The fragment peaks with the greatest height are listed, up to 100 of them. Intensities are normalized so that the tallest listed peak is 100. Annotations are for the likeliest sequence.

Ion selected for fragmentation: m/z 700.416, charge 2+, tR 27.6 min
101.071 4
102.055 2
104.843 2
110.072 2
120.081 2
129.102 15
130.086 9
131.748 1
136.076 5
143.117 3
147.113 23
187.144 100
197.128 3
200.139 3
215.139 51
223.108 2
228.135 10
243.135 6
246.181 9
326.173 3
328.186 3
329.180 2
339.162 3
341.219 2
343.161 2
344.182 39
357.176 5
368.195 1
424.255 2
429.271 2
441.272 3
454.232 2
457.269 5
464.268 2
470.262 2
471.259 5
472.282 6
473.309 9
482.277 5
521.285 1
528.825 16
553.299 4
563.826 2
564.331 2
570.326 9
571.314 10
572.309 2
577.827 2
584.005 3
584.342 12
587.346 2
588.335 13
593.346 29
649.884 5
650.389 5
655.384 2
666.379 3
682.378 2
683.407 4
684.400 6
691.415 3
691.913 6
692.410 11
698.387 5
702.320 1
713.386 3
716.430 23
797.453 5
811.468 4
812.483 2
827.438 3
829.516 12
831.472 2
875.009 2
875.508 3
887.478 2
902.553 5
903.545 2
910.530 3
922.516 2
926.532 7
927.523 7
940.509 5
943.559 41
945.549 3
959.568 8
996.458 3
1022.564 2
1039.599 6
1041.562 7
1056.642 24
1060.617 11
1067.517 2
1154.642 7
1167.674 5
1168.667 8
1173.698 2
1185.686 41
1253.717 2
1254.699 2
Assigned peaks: 147.113 y1, 246.181 y2, 473.309 y4, 588.335 y5, 716.430 y6, 829.516 y7, 943.559 y8, 472.282 y8++, 1056.642 y9, 528.825 y9++, 1185.686 y10, 593.346 y10++, 649.884 y11++, 215.139 b2, 344.182 b3, 457.269 b4, 571.314 b5, 684.400 b6, 812.483 b7, 927.523 b8, 1041.562 b9, 521.285 b9++, 1154.642 b10, 577.827 b10++, 1253.717 b11, 129.102 y1-H2O, 130.086 y1-NH3, 570.326 y5-H2O, 926.532 y8-NH3, 1167.674 y10-H2O, 1168.667 y10-NH3, 584.342 y10-H2O++, 197.128 b2-H2O, 326.173 b3-H2O, 553.299 b5-H2O, 666.379 b6-H2O, 187.144 a2, 429.271 a4, 691.415 precursor-H2O++, 200.139 internal IN-CO, 228.135 internal IN, 243.135 internal IE, 341.219 internal INI, 343.161 internal DNL, 357.176 internal EIN, 470.262 internal IEIN, 471.259 internal NIKD, 102.055 immonium E, 650.389 y11++ iso1
First choice: TIEINIKDNLVK (confidence 99%)
Formula: C62H110N16O20
Intensity explained: 79%
Cleavages seen: 11 of 11
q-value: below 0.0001
Observed mass: 1398.817 Da
Order not fixed by the main ion series: none

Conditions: Species listed for the study: Cellulophaga lytica and Pseudosulfitobacter pseudonitzschiae. Conditions of this sample: material: cells from agar colonies; medium: RMAR agar (1.2% agar). The digesting enzyme was trypsin. Run on Orbitrap Exploris 480, fragmented with HCD.